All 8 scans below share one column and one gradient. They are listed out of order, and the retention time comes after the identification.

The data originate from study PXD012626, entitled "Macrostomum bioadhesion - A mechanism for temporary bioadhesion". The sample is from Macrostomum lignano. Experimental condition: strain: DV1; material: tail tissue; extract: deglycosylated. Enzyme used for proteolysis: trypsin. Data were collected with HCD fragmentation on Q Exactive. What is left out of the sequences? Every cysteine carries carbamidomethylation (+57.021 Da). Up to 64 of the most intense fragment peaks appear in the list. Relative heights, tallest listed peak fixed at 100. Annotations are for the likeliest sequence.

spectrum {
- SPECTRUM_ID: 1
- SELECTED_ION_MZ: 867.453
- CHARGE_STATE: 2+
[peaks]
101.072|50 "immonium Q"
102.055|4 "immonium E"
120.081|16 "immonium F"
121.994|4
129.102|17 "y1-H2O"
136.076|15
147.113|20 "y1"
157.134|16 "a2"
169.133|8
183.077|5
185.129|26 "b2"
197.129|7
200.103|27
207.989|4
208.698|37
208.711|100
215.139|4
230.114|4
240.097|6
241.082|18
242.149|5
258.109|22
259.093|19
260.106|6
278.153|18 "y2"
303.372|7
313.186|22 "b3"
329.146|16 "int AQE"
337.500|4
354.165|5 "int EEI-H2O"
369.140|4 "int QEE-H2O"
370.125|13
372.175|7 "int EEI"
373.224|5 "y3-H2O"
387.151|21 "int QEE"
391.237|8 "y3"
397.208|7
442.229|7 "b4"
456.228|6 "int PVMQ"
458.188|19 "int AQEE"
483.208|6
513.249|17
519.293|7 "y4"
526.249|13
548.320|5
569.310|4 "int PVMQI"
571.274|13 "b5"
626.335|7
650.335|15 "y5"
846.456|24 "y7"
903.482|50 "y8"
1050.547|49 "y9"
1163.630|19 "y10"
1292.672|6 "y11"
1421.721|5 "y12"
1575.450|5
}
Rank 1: IAQEEIFGPVMQIMK
Assignment confidence: 99%
Alternative assignments: none
RT: 59.3 min

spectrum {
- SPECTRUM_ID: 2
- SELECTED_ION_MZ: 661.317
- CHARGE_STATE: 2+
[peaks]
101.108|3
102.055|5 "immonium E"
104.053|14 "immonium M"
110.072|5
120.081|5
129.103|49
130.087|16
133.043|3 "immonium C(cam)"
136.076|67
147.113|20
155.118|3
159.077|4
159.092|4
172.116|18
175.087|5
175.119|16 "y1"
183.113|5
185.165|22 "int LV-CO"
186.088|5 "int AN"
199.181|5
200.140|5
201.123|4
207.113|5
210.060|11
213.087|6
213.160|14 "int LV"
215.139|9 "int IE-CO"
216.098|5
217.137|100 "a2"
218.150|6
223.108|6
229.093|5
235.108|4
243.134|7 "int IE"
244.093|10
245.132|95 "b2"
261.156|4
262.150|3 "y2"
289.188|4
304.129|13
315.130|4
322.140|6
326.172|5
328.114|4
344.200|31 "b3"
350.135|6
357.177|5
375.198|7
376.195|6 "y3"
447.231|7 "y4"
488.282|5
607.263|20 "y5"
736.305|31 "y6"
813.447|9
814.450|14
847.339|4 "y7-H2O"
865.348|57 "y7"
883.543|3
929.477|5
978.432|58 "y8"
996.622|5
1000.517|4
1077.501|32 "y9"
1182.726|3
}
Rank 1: MLVIEECANSR
Assignment confidence: 99%
Alternative assignments: none
RT: 34.8 min

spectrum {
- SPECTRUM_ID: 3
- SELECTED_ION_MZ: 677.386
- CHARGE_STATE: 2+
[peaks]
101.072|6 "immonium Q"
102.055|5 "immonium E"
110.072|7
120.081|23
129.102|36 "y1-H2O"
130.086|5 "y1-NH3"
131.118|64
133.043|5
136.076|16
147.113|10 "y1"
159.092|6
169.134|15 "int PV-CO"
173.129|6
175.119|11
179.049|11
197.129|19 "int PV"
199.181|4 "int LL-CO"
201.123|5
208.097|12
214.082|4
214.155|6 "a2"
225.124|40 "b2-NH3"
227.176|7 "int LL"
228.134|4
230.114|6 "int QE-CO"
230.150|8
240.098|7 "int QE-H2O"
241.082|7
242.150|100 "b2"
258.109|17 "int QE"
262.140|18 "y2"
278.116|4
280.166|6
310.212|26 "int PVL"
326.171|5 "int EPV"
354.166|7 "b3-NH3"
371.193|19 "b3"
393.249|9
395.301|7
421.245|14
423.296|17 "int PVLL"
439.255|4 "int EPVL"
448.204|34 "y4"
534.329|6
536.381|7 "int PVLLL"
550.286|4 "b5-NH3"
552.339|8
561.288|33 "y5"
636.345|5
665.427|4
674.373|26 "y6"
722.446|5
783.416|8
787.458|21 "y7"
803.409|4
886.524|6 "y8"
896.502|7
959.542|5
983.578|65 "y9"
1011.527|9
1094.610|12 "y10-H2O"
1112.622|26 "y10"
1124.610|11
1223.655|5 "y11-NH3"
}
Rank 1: LQEPVLLLGEDK
Assignment confidence: 99%
Alternative assignments: none
RT: 46.9 min

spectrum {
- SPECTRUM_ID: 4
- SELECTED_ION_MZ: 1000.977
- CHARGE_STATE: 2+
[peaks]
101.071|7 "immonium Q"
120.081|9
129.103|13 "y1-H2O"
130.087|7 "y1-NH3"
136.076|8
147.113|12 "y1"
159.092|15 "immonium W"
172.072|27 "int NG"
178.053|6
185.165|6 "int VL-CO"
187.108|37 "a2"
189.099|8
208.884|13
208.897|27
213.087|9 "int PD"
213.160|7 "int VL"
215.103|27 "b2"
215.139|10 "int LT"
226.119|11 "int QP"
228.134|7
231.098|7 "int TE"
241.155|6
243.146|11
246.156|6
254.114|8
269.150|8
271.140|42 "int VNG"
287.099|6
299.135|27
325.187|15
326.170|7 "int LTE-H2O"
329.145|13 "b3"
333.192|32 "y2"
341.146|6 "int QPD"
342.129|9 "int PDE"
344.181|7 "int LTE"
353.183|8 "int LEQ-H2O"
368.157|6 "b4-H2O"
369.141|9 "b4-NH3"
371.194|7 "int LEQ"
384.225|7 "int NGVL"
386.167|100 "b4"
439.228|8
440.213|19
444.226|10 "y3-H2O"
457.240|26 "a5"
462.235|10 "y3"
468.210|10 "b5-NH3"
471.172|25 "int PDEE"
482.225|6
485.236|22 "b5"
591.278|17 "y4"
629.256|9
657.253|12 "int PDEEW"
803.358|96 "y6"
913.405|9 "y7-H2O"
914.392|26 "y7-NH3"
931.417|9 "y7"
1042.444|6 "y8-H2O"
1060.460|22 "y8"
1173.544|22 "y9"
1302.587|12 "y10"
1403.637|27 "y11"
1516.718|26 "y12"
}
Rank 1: DVNGVLTELEQPDEEWK
Assignment confidence: 99%
Alternative assignments: none
RT: 55.0 min

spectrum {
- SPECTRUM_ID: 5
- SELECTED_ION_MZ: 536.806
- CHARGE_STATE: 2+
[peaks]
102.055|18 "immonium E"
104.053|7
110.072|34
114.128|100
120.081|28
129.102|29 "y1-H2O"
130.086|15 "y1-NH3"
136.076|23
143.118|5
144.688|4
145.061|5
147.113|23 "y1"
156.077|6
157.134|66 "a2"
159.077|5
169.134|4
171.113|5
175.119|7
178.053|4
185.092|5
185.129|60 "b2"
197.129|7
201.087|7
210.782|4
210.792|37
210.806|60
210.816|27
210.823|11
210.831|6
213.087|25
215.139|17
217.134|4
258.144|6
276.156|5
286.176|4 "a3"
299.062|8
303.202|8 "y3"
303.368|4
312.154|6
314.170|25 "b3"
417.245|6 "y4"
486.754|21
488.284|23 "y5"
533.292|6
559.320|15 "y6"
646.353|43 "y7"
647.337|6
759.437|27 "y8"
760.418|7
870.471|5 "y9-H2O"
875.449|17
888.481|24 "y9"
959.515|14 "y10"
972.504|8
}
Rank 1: LAELSAANGVK
Assignment confidence: 99%
Alternative assignments: none
RT: 28.6 min

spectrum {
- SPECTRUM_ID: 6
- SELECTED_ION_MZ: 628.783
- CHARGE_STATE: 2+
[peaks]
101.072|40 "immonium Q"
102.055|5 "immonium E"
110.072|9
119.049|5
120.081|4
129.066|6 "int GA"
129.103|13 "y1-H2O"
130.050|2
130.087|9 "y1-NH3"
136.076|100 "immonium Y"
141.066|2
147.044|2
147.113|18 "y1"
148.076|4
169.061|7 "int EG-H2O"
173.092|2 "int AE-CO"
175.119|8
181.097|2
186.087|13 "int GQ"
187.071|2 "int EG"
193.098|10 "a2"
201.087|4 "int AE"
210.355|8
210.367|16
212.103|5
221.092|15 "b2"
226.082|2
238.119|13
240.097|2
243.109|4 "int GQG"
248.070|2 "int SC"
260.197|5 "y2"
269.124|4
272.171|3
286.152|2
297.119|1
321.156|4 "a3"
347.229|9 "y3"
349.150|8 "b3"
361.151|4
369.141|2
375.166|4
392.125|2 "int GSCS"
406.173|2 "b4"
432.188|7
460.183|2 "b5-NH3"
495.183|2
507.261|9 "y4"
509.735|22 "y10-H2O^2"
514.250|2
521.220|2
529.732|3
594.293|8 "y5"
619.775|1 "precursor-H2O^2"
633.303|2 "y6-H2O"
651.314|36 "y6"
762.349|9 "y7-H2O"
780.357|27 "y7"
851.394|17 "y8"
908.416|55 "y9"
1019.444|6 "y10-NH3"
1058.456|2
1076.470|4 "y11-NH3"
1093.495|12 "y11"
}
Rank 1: YGQGAEGSCSIK
Assignment confidence: 99%
Alternative assignments: none
RT: 20.7 min

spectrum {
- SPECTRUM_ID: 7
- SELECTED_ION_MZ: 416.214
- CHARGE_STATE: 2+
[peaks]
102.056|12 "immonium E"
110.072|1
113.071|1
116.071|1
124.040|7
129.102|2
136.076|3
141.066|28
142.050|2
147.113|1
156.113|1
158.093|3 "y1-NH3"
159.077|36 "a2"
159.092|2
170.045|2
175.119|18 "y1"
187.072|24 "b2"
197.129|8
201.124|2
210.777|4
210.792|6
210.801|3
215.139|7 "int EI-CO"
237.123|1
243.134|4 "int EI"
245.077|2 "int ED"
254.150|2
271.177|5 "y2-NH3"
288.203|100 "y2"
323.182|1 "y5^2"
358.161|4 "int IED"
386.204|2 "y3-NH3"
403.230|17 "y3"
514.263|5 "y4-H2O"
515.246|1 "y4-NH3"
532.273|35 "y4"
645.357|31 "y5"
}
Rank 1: GEIEDIR
Assignment confidence: 99%
Alternative assignments: none
RT: 26.2 min

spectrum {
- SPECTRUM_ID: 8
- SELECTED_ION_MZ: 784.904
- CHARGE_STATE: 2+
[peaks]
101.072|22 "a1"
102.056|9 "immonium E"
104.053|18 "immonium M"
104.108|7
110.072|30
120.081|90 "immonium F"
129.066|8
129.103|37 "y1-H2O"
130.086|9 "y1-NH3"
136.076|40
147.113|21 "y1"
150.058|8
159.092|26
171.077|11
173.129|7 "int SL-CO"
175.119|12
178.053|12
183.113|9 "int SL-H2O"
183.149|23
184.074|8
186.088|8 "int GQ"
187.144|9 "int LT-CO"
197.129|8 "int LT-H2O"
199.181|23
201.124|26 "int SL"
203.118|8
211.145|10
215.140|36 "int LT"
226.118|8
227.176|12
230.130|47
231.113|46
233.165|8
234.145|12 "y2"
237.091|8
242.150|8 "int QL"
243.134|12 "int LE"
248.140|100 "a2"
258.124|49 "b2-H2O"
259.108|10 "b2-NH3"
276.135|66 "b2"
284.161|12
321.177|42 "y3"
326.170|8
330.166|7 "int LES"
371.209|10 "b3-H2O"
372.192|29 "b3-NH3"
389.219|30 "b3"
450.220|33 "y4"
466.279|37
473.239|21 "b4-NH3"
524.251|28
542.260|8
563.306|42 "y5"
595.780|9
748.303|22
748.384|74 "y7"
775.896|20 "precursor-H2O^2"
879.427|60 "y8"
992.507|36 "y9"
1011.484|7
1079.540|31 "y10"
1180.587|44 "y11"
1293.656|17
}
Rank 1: QFLTSLMGQLESSK
Assignment confidence: 99%
Alternative assignments: none
RT: 57.3 min